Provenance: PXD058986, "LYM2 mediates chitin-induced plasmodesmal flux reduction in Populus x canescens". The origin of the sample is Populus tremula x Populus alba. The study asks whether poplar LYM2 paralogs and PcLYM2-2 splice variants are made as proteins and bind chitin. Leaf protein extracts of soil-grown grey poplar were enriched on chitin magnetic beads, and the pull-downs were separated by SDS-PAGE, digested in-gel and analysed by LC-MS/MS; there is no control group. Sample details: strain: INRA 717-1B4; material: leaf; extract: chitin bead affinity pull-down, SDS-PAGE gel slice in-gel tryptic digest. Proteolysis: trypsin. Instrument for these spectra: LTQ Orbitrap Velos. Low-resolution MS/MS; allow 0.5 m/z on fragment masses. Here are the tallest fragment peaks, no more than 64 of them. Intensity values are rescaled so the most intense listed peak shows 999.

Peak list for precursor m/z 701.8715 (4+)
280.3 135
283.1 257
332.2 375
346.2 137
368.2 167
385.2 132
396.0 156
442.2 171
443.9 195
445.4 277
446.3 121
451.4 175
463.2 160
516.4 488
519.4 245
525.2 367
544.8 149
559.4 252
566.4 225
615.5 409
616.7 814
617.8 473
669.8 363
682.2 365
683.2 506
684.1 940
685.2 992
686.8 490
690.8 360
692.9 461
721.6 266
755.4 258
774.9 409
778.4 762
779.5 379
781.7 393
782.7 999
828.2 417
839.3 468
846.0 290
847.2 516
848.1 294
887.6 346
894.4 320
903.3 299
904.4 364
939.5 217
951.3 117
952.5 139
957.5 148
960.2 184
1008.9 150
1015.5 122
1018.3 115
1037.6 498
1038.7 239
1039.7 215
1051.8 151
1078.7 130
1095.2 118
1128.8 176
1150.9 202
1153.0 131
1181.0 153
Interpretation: TAVATDTILNQQGQNVIC[Carbamidomethyl]VYVAIGQK 0.99
Mods: carbamidomethylation on C18
Calculated monoisotopic mass: 2803.4538 Da
Precursor error: +1.1 ppm
Matched intensity: 30%
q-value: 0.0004
Labelled peaks:
y3	332.2
y4	445.4
y5	516.4
y6	615.5
y9	1037.6
y9^2+	519.4
y14^2+	774.9
y15^2+	839.3
y16^2+	903.3
y17^2+	960.2
b6	559.4
b11	1128.8
b14^2+	721.6
b16^2+	828.2
b8-18	755.4
y7 or b15^2+	778.4
b22^2+ or y21^2+	1181.0
y9 M+1	1038.7